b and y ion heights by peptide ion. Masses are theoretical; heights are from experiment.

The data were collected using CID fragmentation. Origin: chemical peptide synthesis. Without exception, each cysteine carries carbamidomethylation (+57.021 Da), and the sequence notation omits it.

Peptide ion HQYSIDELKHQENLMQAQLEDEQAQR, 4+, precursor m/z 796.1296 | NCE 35
303.1775 70 y2
315.1557 20 b5++
373.6750 10 y6++
374.2146 90 y3
429.1881 20 b3
438.1963 30 y7++
460.5616 10 b11+++
494.7383 60 y8++
502.2732 120 y4
503.5758 40 b12+++
541.5901 20 b13+++
558.7676 20 y9++
579.2848 20 b14+++
594.2862 40 y10++
622.9650 30 b15+++
626.3094 20 b10++
629.3042 20 b5
631.3158 80 y5
658.3155 50 y11++
665.6511 90 b16+++
689.3302 190 b17+++
690.3387 60 b11++
732.0164 679 b18+++
732.6869 180 y18+++
744.3311 100 b6
746.3428 290 y6
754.8600 100 b12++
769.7111 999 b19+++
770.3816 230 y19+++
780.3777 60 y13++
811.8815 20 b13++
812.7253 280 b20+++
813.3958 100 y20+++
837.3992 30 y14++
851.0676 250 b21+++
851.7381 50 y21+++
868.4235 70 b14++
873.3737 40 b7
875.3854 440 y7
889.4328 30 y22+++
894.0818 290 b22+++
918.4435 20 y23+++
933.9438 180 b15++
936.7679 390 b23+++
960.4470 340 b24+++
965.9498 80 y16++
972.7979 80 y24+++
986.4578 30 b8
988.4694 250 y8
997.9731 140 b16++
1003.1332 509 b25+++
1015.4841 70 y25+++
1033.4917 140 b17++
1034.4792 70 y17++
1097.5209 60 b18++
1098.5267 170 y18++
1116.5280 80 y9
1154.0630 40 b19++
1155.0687 40 y19++
1187.5651 50 y10
1218.5842 20 b20++
1219.5901 20 y20++
1277.1035 20 y21++
1315.6237 20 y11

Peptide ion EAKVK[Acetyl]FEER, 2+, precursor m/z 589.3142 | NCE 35
304.1616 40 y2
428.2504 20 b4
433.2041 10 y3
489.2744 70 y7++
524.7929 90 y8++
580.2725 999 y4
750.3781 100 y5
849.4465 60 y6
1003.5095 10 b8

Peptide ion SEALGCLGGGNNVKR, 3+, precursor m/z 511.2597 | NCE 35
217.0819 230 b2
288.1190 160 b3
372.7092 60 y7++
401.2031 130 b4
402.2823 30 y3
458.2245 50 b5
537.7773 70 y10++
566.2880 909 y11++
622.8300 280 y12++
658.3486 999 y13++
722.8699 20 y14++

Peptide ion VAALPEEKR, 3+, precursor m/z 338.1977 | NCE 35
171.1128 110 b2
216.6319 20 y3++
303.2139 20 y2
329.6796 100 y5++
386.2216 50 y6++
421.7402 999 y7++
457.2587 480 y8++
658.3519 30 y5

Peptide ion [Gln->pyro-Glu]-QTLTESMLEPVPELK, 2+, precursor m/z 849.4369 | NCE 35
260.1969 50 y2
326.1711 450 b3
389.2395 30 y3
427.2187 80 b4
486.2922 979 y4
528.2939 20 y9++
556.2613 160 b5
571.8099 30 y10++
585.3607 30 y5
636.3312 40 y11++
643.2933 150 b6
682.4134 999 y6
686.8550 90 y12++
743.3971 20 y13++
774.3339 200 b7
793.9210 80 y14++
811.4560 709 y7
887.4179 639 b8
924.5400 250 y8
1016.4605 919 b9
1055.5806 70 y9
1113.5133 20 b10
1142.6125 170 y10
1212.5817 539 b11
1271.6552 20 y11
1309.6344 10 b12
1438.6770 50 b13
1551.7611 70 b14

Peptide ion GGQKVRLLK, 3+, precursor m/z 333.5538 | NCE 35
115.0502 90 b2
130.6021 170 y2++
147.1128 90 y1
186.1055 30 b4++
235.6397 20 b5++
243.1088 70 b3
260.1969 40 y2
265.1947 60 y4++
313.6903 140 b6++
314.7289 999 y5++
370.2323 450 b7++
371.2037 80 b4
373.2809 20 y3
378.7763 300 y6++
426.7743 490 b8++
442.8056 290 y7++
470.2722 30 b5
471.3164 80 y8++
626.3733 20 b6
628.4504 30 y5

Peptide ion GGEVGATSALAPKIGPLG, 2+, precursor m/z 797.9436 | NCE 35
343.1976 30 y4
456.2816 10 y5
471.2198 10 b6
572.2675 30 b7
584.3766 20 y6
659.2995 30 b8
676.4008 10 y15++
681.4294 999 y7
703.8856 10 b16++
730.3366 80 b9
752.4665 460 y8
760.4276 80 b17++
843.4207 210 b10
865.5505 280 y9
914.4578 500 b11
936.5877 100 y10
1023.6197 90 y11
1124.6674 60 y12
1252.6896 100 b14
1309.7111 20 b15

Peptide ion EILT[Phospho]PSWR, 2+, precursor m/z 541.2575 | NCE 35
175.1190 180 y1
243.1339 200 b2
273.1452 30 y4++
356.2180 60 b3
361.1983 230 y2
363.6522 40 y5++
420.1942 999 y6++
476.7362 70 y7++
545.2831 330 y4
634.2848 30 b5
721.3168 40 b6
726.2971 869 y5
839.3811 500 y6
907.3961 30 b7
952.4652 20 y7

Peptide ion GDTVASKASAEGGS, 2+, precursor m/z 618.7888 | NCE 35
220.0928 50 y3
274.1034 90 b3
349.1354 190 y4
353.6719 20 y8++
373.1718 150 b4
409.2061 10 b9++
420.1725 330 y5
432.7065 40 y10++
444.2089 230 b5
482.2407 50 y11++
507.2045 220 y6
509.2460 140 b11++
531.2409 270 b6
532.7646 160 y12++
537.7567 170 b12++
566.2675 999 b13++
578.2416 430 y7
590.2780 90 y13++
659.3359 250 b7
706.3366 260 y8
730.3730 300 b8
793.3687 629 y9
817.4050 539 b9
864.4058 979 y10
888.4421 470 b10
963.4742 120 y11
1017.4847 509 b11
1074.5062 80 b12

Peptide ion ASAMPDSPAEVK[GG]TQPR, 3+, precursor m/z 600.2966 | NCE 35
230.1135 30 b3
272.1717 10 y2
361.1540 50 b4
372.2116 10 y5++
501.2780 10 y4
570.3120 10 y9++
613.8280 20 y10++
671.3415 10 y11++
719.8679 999 y12++
785.3881 60 y13++
820.9067 140 y14++

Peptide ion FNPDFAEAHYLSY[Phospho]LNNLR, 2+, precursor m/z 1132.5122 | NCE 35
402.2459 30 y3
474.1983 20 b4
516.2889 90 y4
621.2667 30 b5
629.3729 100 y5
686.8241 30 y10++
692.3038 40 b6
696.8146 10 b12++
722.3427 40 y11++
786.8640 10 y12++
821.3464 50 b7
822.3825 80 y13++
872.4026 150 y6
874.8715 70 b14++
892.3835 100 b8
895.9167 579 y14++
931.8929 70 b15++
953.4302 230 y15++
959.4346 340 y7
988.9144 30 b16++
1001.9565 999 y16++
1029.4425 300 b9
1045.4564 40 b17++
1058.9780 40 y17++
1072.5187 410 y8
1192.5059 290 b10
1235.5820 490 y9
1305.5898 230 b11
1372.6409 460 y10
1392.6219 60 b12
1443.6781 400 y11
1572.7206 100 y12
1635.6516 50 b13
1643.7577 140 y13
1748.7356 60 b14
1790.8262 30 y14
1862.7786 20 b15
1905.8531 20 y15
1976.8214 20 b16

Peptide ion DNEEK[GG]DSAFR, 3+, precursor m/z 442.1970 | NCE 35
175.1190 40 y1
197.1159 20 y3++
230.0771 300 b2
240.6319 170 y4++
298.1454 80 y5++
322.1874 649 y2
359.1198 150 b3
365.6537 430 b5++
393.2245 589 y3
419.2143 490 y6++
423.1672 999 b6++
466.6832 200 b7++
480.2565 609 y4
483.7356 290 y7++
488.1623 190 b4
502.2018 200 b8++
548.2569 559 y8++
575.7360 30 b9++
595.2834 480 y5
605.2784 230 y9++
730.3002 50 b5
845.3271 50 b6

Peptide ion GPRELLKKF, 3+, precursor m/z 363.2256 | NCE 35
166.0863 154 y1
211.6417 38 y3++
268.1837 154 y4++
277.1583 192 b5++
294.1812 230 y2
311.1826 154 b3
324.7258 999 y5++
333.7003 115 b6++
397.7478 115 b7++
422.2762 500 y3
440.2252 730 b4
461.7953 538 b8++
467.2976 77 y7++
515.8240 38 y8++
535.3602 269 y4
553.3093 307 b5
666.3933 192 b6
794.4883 307 b7

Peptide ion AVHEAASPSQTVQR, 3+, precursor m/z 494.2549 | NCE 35
175.1190 83 y1
303.1775 250 y2
308.1717 83 b3
316.1797 125 y5++
333.6639 83 b7++
382.1903 208 b8++
402.2459 375 y3
408.2221 999 y7++
425.7063 624 b9++
437.2143 42 b4
451.7382 166 y8++
503.2936 500 y4
508.2514 42 b5
522.7753 83 y10++
540.2595 250 b11++
579.2885 208 b6
589.7936 125 b12++
631.3522 208 y5
653.8229 291 b13++
666.3206 999 b7
718.3842 83 y6
815.4370 42 y7
850.4053 83 b9